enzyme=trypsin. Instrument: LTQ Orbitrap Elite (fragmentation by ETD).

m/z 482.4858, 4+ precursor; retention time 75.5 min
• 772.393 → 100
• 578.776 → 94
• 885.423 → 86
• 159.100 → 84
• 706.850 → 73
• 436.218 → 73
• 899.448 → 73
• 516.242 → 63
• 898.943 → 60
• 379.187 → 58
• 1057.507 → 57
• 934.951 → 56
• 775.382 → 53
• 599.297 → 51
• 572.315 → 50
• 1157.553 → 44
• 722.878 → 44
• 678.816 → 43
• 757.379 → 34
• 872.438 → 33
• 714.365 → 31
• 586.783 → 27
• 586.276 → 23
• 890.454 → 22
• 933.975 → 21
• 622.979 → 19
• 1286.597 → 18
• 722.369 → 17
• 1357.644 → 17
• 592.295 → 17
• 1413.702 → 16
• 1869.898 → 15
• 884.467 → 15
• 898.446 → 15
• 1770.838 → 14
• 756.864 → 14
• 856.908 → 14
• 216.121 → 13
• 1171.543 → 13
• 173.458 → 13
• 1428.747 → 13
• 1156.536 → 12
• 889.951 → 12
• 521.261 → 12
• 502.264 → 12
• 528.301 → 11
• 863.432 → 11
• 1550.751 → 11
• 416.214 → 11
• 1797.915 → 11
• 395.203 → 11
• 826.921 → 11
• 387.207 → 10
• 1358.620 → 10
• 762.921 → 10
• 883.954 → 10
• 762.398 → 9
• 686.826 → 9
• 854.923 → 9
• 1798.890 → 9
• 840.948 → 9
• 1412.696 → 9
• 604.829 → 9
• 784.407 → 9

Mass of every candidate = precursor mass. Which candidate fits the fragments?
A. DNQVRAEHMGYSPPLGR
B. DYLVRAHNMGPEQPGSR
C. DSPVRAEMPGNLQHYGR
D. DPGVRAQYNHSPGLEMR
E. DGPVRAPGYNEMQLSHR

The answer is C.

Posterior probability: 99%
What each peak is: z1 = 159.100, z2 = 216.121, z3 = 379.187, y3 = 395.203, c4 = 416.214, z7²⁺ = 436.218, z4 = 516.242, c5 = 572.315, z10²⁺ = 578.776, c11²⁺ = 586.276, c11²⁺ isotope = 586.783, z16³⁺ = 599.297, z12²⁺ = 678.816, c13²⁺ = 706.850, z13²⁺ = 756.864, z6 = 757.379, c7 = 772.393, c14²⁺ = 775.382, z15²⁺ = 854.923, c15²⁺ = 856.908, z7+H = 872.438, c16²⁺ = 885.423, z16²⁺ = 898.446, c10 = 1057.507, z10 = 1156.536, z10+H = 1157.553, c11 = 1171.543, z11+H = 1286.597, c13 = 1412.696